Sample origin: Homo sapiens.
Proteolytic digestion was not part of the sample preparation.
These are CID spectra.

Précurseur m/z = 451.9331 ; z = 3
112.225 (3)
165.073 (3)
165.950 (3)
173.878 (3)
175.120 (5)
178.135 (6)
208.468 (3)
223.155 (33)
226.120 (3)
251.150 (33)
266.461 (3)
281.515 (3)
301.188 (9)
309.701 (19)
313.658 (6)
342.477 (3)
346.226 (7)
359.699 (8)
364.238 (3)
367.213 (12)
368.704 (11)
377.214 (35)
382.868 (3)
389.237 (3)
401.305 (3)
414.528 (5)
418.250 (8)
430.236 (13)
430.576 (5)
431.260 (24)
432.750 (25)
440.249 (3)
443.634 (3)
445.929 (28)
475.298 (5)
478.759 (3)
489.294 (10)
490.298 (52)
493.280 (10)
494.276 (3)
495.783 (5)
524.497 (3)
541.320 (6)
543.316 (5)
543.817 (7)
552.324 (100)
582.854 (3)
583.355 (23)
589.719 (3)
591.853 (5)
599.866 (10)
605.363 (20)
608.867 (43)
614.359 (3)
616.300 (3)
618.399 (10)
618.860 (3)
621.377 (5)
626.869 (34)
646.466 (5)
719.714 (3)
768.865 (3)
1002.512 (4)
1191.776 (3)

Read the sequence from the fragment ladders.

Neutral mass 1352.777 Da (precursor m/z 451.9331, 3+).

y ions, from the C-terminus, starting at water plus a proton (19.018):
y1 175.120: +156.102 = R
y3 377.214: +202.094 = a gap consistent with A + M, or C + V, or T + T
y4 490.298: +113.084 = L/I
y5 618.399: +128.101 = K
From the end of the y ladder to the whole peptide (MH+): 735.39 = an open gap

Stepping through the b ions from the N-terminus, beginning from a proton (1.007):
b2 251.150: +250.143 = a gap consistent with H + L/I
b3 364.238: +113.088 = L/I
b4 493.280: +129.042 = E
b5 621.377: +128.097 = K

The complement of y 618.399 lies 115.02 from b 621.377: D

Sequence with mass gaps: [250.143 Da]LEKDKL[202.094 Da]R. L stands for leucine or isoleucine, which have the same mass.

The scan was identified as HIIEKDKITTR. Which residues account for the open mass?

The gap of 250.143 is HI, calculated 250.143.
The gap of 202.094 is TT, calculated 202.095.
The whole peptide comes to 1352.778 Da, against 1352.777 measured.

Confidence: almost certain, 99%
Labelled peaks: 175.120 y_1, 223.155 a_2, 251.150 b_2, 301.188 y_5-NH3 2+, 309.701 y_5 2+, 346.226 b_3-H2O, 359.699 b_6-H2O 2+, 364.238 b_3, 367.213 y_6 2+, 368.704 b_6 2+, 377.214 y_3, 431.260 y_7 2+, 432.750 b_7 2+, 445.929 prec-H2O 3+, 489.294 b_8 2+, 490.298 y_4, 493.280 b_4, 495.783 y_8 2+, 543.316 y_9-H2O 2+, 543.817 y_9-NH3 2+, 552.324 y_9 2+, 599.866 y_10-H2O 2+, 608.867 y_10 2+, 618.399 y_5, 621.377 b_5